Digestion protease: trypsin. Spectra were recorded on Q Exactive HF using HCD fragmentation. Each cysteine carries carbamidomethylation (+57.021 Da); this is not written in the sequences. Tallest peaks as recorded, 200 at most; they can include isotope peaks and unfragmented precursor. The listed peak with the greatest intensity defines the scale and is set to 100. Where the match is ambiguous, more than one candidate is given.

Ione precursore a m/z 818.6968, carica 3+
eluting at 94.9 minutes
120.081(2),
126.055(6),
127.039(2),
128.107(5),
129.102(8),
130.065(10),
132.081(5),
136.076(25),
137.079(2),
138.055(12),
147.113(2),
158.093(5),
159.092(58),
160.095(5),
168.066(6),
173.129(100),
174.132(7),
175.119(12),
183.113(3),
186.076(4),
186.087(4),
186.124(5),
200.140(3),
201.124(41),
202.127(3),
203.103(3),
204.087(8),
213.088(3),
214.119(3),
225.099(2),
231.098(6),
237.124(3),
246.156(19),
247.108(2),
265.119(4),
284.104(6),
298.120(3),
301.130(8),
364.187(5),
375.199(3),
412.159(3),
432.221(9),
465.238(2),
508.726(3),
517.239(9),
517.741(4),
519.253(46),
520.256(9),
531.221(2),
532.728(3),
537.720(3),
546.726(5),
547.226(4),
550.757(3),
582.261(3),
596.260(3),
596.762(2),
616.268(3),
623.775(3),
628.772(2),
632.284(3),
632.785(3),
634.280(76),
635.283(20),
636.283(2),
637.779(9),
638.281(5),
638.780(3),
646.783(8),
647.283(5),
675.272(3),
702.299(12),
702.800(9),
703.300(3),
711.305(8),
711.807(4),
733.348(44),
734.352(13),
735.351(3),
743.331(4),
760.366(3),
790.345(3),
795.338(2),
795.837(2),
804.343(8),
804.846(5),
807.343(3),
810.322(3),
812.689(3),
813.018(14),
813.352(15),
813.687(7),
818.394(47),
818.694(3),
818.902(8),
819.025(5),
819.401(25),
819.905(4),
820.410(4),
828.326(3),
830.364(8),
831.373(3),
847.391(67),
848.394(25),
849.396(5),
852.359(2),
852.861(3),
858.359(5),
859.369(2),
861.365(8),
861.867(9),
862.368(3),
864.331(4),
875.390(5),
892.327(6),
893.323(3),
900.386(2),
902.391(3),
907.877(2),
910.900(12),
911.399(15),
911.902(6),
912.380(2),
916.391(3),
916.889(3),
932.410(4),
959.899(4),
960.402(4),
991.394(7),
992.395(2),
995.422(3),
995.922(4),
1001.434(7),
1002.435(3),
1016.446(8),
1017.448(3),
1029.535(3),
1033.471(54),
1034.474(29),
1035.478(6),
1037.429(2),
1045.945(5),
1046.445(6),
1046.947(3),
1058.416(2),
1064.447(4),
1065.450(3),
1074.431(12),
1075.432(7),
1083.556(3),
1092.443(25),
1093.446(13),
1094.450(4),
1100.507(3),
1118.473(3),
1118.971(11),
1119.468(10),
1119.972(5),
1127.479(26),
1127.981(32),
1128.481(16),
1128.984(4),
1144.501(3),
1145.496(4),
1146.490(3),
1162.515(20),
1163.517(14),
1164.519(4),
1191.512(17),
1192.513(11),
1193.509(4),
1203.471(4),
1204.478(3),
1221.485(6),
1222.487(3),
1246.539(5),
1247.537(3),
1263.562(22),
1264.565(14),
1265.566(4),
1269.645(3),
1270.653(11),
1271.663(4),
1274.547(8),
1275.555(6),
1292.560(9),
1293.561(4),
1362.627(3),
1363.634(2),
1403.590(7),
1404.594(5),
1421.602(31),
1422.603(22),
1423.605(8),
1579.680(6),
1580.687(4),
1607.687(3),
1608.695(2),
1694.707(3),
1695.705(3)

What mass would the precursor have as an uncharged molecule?
2453.069 Da; that is (m/z − 1.00728) times 3.

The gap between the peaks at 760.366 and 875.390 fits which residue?
Between the peaks lies a gap of 115.024, matching aspartate (D), for which the residue mass is 115.027.

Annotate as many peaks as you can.
y1 +R: 175.119
y2 +A: 246.156
y3 +E: 375.199
y4 +G: 432.221
y5 +S: 519.253
y6 +D: 634.280
y7 +V: 733.348
y8 +N: 847.391
y9 +W: 1033.471
y9²⁺: 517.239
y10 +E: 1162.515
y11 +T: 1263.562
y11²⁺: 632.284
y12 +V: 1362.627
y14 +GC: 1579.680
y14²⁺: 790.345
y15 +D: 1694.707
y16²⁺ +H: 916.391
y17²⁺ +S: 959.899
y18²⁺ +A: 995.422
y19²⁺ +T: 1045.945
y20²⁺ +Y: 1127.479
b2 +TV: 201.124
b3 +Y: 364.187
b4 +T: 465.238
b7 +ASH: 760.366
b8 +D: 875.390
b9 +G: 932.410
b10 +C: 1092.443
b10²⁺: 546.726
b11 +V: 1191.512
b11²⁺: 596.260
b12 +T: 1292.560
b12²⁺: 646.783
b13 +E: 1421.602
b13²⁺: 711.305
b14 +W: 1607.687
b14²⁺: 804.343
b15²⁺ +N: 861.365
b16²⁺ +V: 910.900
y1-NH3: 158.093
y6-H2O: 616.268
y8-NH3: 830.364
y9-NH3: 1016.446
y9-NH3²⁺: 508.726
y10-H2O: 1144.501
y10-NH3: 1145.496
y11-NH3: 1246.539
y11-NH3²⁺: 623.775
y16-NH3²⁺: 907.877
y19-NH3²⁺: 1037.429
y20-H2O²⁺: 1118.473
y20-NH3²⁺: 1118.971
b2-H2O: 183.113
b10-H2O: 1074.431
b10-H2O²⁺: 537.720
b12-H2O: 1274.547
b12-H2O²⁺: 637.779
b13-H2O: 1403.590
b13-H2O²⁺: 702.299
b14-H2O²⁺: 795.338
b15-H2O²⁺: 852.359
b15-NH3²⁺: 852.861
b16-NH3²⁺: 902.391
a2: 173.129
a10: 1064.447
a11: 1163.517
a12: 1264.565
precursor-H2O³⁺: 812.689
precursor-NH3³⁺: 813.018
precursor³⁺: 818.694
int NV-CO: 186.124
int TE-CO: 203.103
int TE-H2O: 213.088
int NV: 214.119
int SH: 225.099
int TE: 231.098
int YT-CO: 237.124
int YT-H2O: 247.108
int YT: 265.119
int WN: 301.130
int TEWN: 531.221
immonium Y: 136.076
immonium W: 159.092
immonium Y 13C: 137.079
immonium W 13C: 160.095
a2 13C: 174.132
b2 13C: 202.127
y9²⁺ 13C: 517.741
y5 13C: 520.256
b10²⁺ 13C: 547.226
b11²⁺ 13C: 596.762
y11²⁺ 13C: 632.785
y6 13C: 635.283
y6 13C2: 636.283
b12-H2O²⁺ 13C: 638.281
b12-H2O²⁺ 13C2: 638.780
b12²⁺ 13C: 647.283
b13-H2O²⁺ 13C: 702.800
b13-H2O²⁺ 13C2: 703.300
b13²⁺ 13C: 711.807
y7 13C: 734.352
y7 13C2: 735.351
b14-H2O²⁺ 13C: 795.837
b14²⁺ 13C: 804.846
precursor-NH3³⁺ 13C: 813.352
precursor-NH3³⁺ 13C2: 813.687
precursor³⁺ 13C: 819.025
y8-NH3 13C: 831.373
y8 13C: 848.394
y8 13C2: 849.396
b15²⁺ 13C: 861.867
b15²⁺ 13C2: 862.368
b16²⁺ 13C: 911.399
b16²⁺ 13C2: 911.902
y16²⁺ 13C: 916.889
y17²⁺ 13C: 960.402
y18²⁺ 13C: 995.922
y9-NH3 13C: 1017.448
y9 13C: 1034.474
y9 13C2: 1035.478
y19²⁺ 13C: 1046.445
y19²⁺ 13C2: 1046.947
a10 13C: 1065.450
b10-H2O 13C: 1075.432
b10 13C: 1093.446
b10 13C2: 1094.450
y20-NH3²⁺ 13C: 1119.468
y20-NH3²⁺ 13C2: 1119.972
y20²⁺ 13C: 1127.981
y20²⁺ 13C2: 1128.481
y20²⁺ 13C3: 1128.984
y10-NH3 13C: 1146.490
a11 13C: 1164.519
b11 13C: 1192.513
b11 13C2: 1193.509
y11-NH3 13C: 1247.537
a12 13C: 1265.566
b12-H2O 13C: 1275.555
b12 13C: 1293.561
y12 13C: 1363.634
b13-H2O 13C: 1404.594
b13 13C: 1422.603
b13 13C2: 1423.605
y14 13C: 1580.687
b14 13C: 1608.695
y15 13C: 1695.705

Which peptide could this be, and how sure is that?
TVYTASHDGCVTEWNVDSGEAR
Posterior probability: 99%

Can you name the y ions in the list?
y1, y2, y3, y4, y5, y6, y7, y8, y9, y10, y11, y12, y14, y15, y16, y17, y18, y19 and y20.

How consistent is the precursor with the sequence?
Theoretical m/z 818.6924; mass error +5.4 ppm.